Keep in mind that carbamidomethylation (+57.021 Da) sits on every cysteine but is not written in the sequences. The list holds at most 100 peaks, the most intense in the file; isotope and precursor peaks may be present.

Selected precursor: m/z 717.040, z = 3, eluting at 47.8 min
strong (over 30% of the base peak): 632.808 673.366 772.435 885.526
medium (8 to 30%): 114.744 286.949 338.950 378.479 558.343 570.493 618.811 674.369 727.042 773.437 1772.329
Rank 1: KAMKGFGTDEQAIVDVVANR (confidence 0.60); or something else (confidence 0.40)
Neutral mass: 2148.098 Da
Fragment matches: y_7 = 772.435, y_6 = 673.366, y_8 = 885.526, b_12 2+ = 632.808, y_5 = 558.343, y_7 iso1 = 773.437, y_6 iso1 = 674.369

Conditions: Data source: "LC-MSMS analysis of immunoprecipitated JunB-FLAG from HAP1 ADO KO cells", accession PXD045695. The sample originates from Homo sapiens. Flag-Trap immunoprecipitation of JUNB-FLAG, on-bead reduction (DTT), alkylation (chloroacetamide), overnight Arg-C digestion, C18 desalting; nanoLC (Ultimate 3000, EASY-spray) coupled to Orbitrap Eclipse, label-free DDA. Experimental condition: strain: HAP1; material: cells; genotype: ADO knockout, transfected with JUNB-FLAG plasmid; health: chronic myelogenous leukemia derived cell line; treatment: non-targeting control siRNA; dose: 25 nM siRNA; medium: IMDM; extract: JUNB-FLAG immunoprecipitation (Flag-Trap), Arg-C digest. Data were collected with HCD fragmentation on Orbitrap Eclipse.